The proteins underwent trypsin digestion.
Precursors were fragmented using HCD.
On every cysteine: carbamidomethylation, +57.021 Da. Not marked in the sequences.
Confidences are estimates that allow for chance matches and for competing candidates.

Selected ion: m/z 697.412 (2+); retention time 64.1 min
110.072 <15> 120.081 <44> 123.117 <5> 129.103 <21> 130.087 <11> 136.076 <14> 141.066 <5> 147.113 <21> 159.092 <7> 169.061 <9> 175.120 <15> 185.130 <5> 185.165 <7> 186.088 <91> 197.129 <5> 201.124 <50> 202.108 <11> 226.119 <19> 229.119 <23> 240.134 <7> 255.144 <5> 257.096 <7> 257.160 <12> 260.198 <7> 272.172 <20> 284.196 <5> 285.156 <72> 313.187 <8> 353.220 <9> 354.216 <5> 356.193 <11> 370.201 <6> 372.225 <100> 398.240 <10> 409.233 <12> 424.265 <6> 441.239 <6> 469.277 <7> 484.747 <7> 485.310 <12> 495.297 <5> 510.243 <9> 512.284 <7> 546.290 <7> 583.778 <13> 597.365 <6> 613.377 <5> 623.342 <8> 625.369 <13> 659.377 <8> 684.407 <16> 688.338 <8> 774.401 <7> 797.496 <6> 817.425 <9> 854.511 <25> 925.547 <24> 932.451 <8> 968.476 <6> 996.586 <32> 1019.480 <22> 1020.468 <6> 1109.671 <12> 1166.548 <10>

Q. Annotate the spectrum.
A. 147.113 (y1 +K); 372.225 (y3 +PQ); 485.310 (y4 +I); 684.407 (y6 +AQ); 797.496 (y7 +L); 854.511 (y8 +G); 925.547 (y9 +A); 996.586 (y10 +A); 1109.671 (y11 +I); 186.088 (b2 +AN); 285.156 (b3 +V); 398.240 (b4 +I); 469.277 (b5 +A); 129.103 (y1-H2O); 130.087 (y1-NH3); 354.216 (y3-H2O); 169.061 (b2-NH3); 257.160 (a3); 185.130 (internal-IA); 226.119 (internal-PQ); 284.196 (internal-VIA); 313.187 (internal-LAQ)

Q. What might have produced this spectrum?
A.
  ANVIAAGLAQIPQK (secure)
Probable co-eluting peptide: DLFSDGHSEFLK [z=2] - 229.119 (b2); 260.198 (y2); 623.342 (y5); 817.425 (y7); 932.451 (y8); 1019.480 (y9); 1166.548 (y10)